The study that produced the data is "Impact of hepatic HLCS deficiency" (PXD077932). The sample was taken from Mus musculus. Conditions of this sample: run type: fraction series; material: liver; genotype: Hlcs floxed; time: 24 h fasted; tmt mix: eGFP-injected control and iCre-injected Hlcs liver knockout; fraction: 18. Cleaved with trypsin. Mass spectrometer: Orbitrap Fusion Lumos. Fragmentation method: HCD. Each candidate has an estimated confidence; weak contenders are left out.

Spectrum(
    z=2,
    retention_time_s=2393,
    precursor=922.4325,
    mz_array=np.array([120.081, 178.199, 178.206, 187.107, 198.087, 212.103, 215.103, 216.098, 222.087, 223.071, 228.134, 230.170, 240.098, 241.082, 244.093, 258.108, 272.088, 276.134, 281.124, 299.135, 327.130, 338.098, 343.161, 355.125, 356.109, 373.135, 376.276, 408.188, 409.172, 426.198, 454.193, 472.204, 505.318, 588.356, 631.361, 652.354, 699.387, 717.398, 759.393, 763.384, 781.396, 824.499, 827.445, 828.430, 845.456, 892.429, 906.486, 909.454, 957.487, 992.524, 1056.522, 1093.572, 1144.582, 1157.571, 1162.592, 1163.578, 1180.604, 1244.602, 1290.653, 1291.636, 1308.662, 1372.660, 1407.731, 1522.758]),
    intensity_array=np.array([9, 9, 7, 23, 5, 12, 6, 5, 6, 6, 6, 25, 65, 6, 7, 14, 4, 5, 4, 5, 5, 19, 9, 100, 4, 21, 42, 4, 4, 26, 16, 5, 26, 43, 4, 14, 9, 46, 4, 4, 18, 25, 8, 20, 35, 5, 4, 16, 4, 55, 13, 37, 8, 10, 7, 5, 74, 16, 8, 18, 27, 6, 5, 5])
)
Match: EQDVQSTFQEM[Oxidation]EK[TMT6plex]
Certainty: high
Mods: oxidation on M11 and a TMT 6/10/11-plex tag on K13; Formula: C74[13C]4H123N18[15N]O30S; Calculated mass: 1842.8508 Da; Precursor error: -0.2 ppm; Share of listed intensity explained: 73%; Bonds covered: 11 of 12; Precursor neutral mass: 1842.850 Da
Assignments:
- 120.081: immonium F
- 230.170: whole tag
- 240.098: b2-H2O
- 241.082: b2-NH3
- 258.108: b2
- 343.161: internal QDV
- 355.125: b3-H2O
- 356.109: b3-NH3
- 373.135: b3
- 376.276: y1
- 454.193: b4-H2O
- 472.204: b4
- 505.318: y2
- 588.356: y3-CH4SO
- 652.354: y3
- 717.398: y4-CH4SO
- 763.384: y4-H2O
- 781.396: y4
- 845.456: y5-CH4SO
- 892.429: y5-NH3
- 909.454: y5
- 992.524: y6-CH4SO
- 1056.522: y6
- 1093.572: y7-CH4SO
- 1157.571: y7
- 1180.604: y8-CH4SO
- 1244.602: y8
- 1308.662: y9-CH4SO
- 1372.660: y9
- 1407.731: y10-CH4SO
- 1522.758: y11-CH4SO